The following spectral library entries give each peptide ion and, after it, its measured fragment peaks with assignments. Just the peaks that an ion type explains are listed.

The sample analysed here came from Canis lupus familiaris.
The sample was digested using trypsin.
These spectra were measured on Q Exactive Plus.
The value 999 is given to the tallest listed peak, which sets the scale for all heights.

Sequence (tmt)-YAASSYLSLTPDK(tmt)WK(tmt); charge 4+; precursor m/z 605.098
136.076	999	Imm-Y
173.129	103	int LS-CO
183.113	53	int LS-H2O
201.123	115	int LS
215.140	35	int LT
230.170	350	whole tag
302.171	40	int SLT
376.276	176	y1
377.902	47	y5+++
393.234	72	b1
460.311	239	y3++
464.271	126	b2
517.824	78	y4++
535.308	139	b3
562.353	83	y2
566.350	668	y5++
616.874	272	y6++
622.340	157	b4
681.378	58	a5
691.361	271	b5-H2O
707.926	54	y8-H2O++
709.372	388	b5
716.932	286	y8++
773.472	68	y9++
844.440	74	a6
854.422	87	b6-H2O
872.435	251	b6
985.517	49	b7
1054.541	94	b8-H2O
1072.550	44	b8
1131.690	35	y5
Estimated confidence: confident, 99%

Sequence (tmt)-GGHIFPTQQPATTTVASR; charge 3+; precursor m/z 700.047
101.071	229	Imm-Q
110.071	395	Imm-H
120.081	183	Imm-F
141.102	107	int PA-CO
169.097	93	int PA
171.113	101	int VA
175.119	359	y1
181.097	106	int PT-H2O
199.107	114	int PT
230.114	65	int TQ
230.170	678	whole tag
241.140	198	b3++
245.126	63	y2-NH3
257.124	89	int QQ
297.681	241	b4++
309.156	175	int PTQ-H2O
327.167	149	int PTQ
371.218	159	b5++
453.277	204	a3
455.227	127	int PTQQ
461.261	73	b7-H2O++
481.272	999	b3
566.363	182	a4
594.355	568	b4
634.357	104	y6
713.431	148	a5
735.400	165	y7
741.423	559	b5
806.439	109	y8
903.488	975	y9
1014.527	71	y10-NH3
1031.553	157	y10
1159.613	81	y11
1242.652	72	y12-H2O
1357.715	74	y13
Estimated confidence: confident, 99%

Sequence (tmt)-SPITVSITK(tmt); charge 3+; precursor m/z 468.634
173.128	384	int TV-CO
201.123	81	int TV
230.170	696	whole tag
289.207	64	a1
317.202	342	b1
376.275	610	y1
414.253	51	b2
477.323	999	y2
499.344	110	a3
527.338	389	b3
590.407	167	y3
600.391	63	a4
610.375	343	b4-H2O
628.386	445	b4
659.428	38	y4-H2O
677.439	294	y4
727.454	80	b5
776.508	35	y5
796.474	168	b6-H2O
814.487	103	b6
Estimated confidence: confident, 99%

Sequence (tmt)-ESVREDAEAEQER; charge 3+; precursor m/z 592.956
101.071	205	Imm-Q
102.055	493	Imm-E
112.087	291	Imm-R-NH3
158.092	315	y1-NH3
175.119	999	y1
230.171	760	whole tag
359.213	225	b1
432.221	226	y3
446.245	363	b2
473.244	921	b6++
545.312	182	b3
573.286	373	b8++
586.956	140	precursor-H2O+++
632.299	372	y5
673.324	245	b10++
673.824	286	b10++ isotope
684.379	155	b4-NH3
737.357	116	b11++
761.344	227	y6
801.871	169	b12++
802.374	188	b12++ isotope
832.382	530	y7
928.456	196	b6-NH3
1076.459	114	y9
Estimated confidence: confident, 99%